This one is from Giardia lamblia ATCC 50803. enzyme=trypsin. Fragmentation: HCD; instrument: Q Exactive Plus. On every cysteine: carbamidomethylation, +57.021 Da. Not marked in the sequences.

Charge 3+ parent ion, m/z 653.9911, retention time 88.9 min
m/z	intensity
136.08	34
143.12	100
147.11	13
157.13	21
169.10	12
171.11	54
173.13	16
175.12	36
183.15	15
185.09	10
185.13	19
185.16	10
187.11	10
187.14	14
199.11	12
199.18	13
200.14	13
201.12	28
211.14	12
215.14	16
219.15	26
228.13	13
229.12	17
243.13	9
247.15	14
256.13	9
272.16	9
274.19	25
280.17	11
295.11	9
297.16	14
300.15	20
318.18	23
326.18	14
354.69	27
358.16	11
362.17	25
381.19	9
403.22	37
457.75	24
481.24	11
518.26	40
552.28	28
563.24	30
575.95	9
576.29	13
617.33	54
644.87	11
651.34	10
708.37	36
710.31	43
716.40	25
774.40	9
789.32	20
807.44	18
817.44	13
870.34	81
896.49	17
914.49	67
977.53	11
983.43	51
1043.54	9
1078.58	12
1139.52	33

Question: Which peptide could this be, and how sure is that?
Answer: GIPASPGAAVGVICFCPMR (0.99)

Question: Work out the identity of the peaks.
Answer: a2 143.12 | y6 870.34 | b2 171.11 | y7 983.43 | y5 710.31 | y3 403.22 | y1 175.12 | y9 1139.52 | y4 563.24 | int PGAA 297.16 | int AVG 228.13 | int PASPGA 481.24 | b12 977.53 | b8 651.34 | int PAS 256.13

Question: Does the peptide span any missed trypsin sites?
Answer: There are none.

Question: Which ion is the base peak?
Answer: mz=143.12; ion=a2; description=the first 2 residues (GI), charge 1+, minus CO